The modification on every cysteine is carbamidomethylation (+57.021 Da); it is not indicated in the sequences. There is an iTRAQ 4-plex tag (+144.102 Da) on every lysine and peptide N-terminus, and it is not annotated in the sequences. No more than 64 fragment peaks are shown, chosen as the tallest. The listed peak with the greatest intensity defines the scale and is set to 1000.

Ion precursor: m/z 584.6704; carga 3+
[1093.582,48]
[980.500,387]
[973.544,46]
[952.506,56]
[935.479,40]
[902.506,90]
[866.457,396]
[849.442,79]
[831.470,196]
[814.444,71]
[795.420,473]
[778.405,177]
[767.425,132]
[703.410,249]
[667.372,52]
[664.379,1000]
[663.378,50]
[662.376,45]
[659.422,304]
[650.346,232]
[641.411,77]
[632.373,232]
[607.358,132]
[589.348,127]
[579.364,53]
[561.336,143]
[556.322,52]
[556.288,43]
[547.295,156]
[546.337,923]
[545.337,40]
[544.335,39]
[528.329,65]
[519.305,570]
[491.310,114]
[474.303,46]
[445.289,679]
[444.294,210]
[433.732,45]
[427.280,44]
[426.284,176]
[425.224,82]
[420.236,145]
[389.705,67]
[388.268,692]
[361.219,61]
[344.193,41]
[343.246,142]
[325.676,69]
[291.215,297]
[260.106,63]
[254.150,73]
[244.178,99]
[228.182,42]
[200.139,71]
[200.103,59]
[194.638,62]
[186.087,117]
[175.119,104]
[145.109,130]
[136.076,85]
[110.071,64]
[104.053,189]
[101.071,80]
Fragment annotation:
- 104.05: imm(M)
- 136.08: imm(Y)
- 145.11: tag ion
- 186.09: internal AN
- 194.64: y2^2
- 244.18: b1
- 260.11: internal GMA
- 291.22: y1
- 343.25: b2
- 388.27: y2
- 426.28: b3-H2O
- 427.28: y3-H2O
- 444.29: b3
- 445.29: y3
- 528.33: y4-H2O
- 546.34: y4
- 579.36: a4
- 589.35: b4-H2O
- 607.36: b4
- 641.41: y5-H2O
- 659.42: y5
- 664.38: b5
- 767.43: a6
- 795.42: b6
- 866.46: b7
- 952.51: a8
- 980.50: b8
- 1093.58: b9
Putative peptide: VVTYGMANLLTGPK (confidence 99%)
PTMs: only the fixed ones | Monoisotopic mass: 1750.9895 Da | Precursor mass error: -0.1 ppm | Matched intensity: 66% | Bonds covered: 13 of 13 | Protein match: Synaptic vesicle membrane protein VAT-1 homolog (Vat1, Q62465) | Position in protein: 295-308 | Taxon: Mus musculus | Neutral mass: 1750.989 Da

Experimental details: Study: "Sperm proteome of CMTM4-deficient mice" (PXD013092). Origin (species): Mus musculus. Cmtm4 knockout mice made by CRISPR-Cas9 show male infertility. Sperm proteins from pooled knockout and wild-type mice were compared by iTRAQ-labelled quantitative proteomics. Sample details: material: sperm; itraq mix: Cmtm4 knockout and wild type. Protease for the digest: trypsin. Which instrument? Q Exactive.